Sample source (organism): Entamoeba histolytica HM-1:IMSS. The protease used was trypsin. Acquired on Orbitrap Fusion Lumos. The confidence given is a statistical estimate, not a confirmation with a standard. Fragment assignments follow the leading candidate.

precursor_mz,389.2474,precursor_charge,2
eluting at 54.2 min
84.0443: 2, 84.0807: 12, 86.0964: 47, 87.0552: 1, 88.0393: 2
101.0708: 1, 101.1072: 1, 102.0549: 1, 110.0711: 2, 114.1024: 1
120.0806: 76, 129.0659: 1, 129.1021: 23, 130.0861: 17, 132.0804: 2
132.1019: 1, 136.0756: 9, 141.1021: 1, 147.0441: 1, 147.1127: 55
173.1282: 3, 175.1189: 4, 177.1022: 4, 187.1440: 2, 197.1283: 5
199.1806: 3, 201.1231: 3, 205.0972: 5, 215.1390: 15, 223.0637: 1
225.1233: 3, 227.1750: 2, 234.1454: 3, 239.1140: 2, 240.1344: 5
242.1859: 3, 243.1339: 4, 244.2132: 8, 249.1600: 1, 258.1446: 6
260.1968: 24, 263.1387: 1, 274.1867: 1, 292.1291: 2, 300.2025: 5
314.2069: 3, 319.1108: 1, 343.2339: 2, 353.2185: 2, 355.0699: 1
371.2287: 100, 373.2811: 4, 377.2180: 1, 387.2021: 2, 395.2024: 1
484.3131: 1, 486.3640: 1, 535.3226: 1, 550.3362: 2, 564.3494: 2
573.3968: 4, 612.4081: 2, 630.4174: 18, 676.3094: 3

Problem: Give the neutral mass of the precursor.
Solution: It is 776.480 Da, since (m/z − 1.00728) × 2 gives that value.

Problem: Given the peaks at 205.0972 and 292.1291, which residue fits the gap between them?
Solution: The peaks are 87.0319 apart, matching serine (S) with residue mass 87.0320.

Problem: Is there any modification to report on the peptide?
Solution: None.

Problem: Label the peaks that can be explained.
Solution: 147.1127 = y1+ +K, 260.1968 = y2+ +I, 373.2811 = y3+ +I, 486.3640 = y4+ +I, 573.3968 = y5+ +S, 630.4174 = y6+ +G, 205.0972 = b2+ +FG, 292.1291 = b3+ +S, 129.1021 = y1-H2O+, 130.0861 = y1-NH3+, 242.1859 = y2-H2O+, 612.4081 = y6-H2O+, 387.2021 = b4-H2O+, 177.1022 = a2+, 173.1282 = internal-SI-CO, 199.1806 = internal-II-CO, 201.1231 = internal-SI, 227.1750 = internal-II, 240.1344 = internal-GSI-H2O, 258.1446 = internal-GSI, 314.2069 = internal-SII, 371.2287 = internal-GSII, 84.0807 = immonium K-NH3, 86.0964 = immonium L/I, 101.1072 = immonium K, 120.0806 = immonium F

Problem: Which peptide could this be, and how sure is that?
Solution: {"FGSIIIK": "98%"}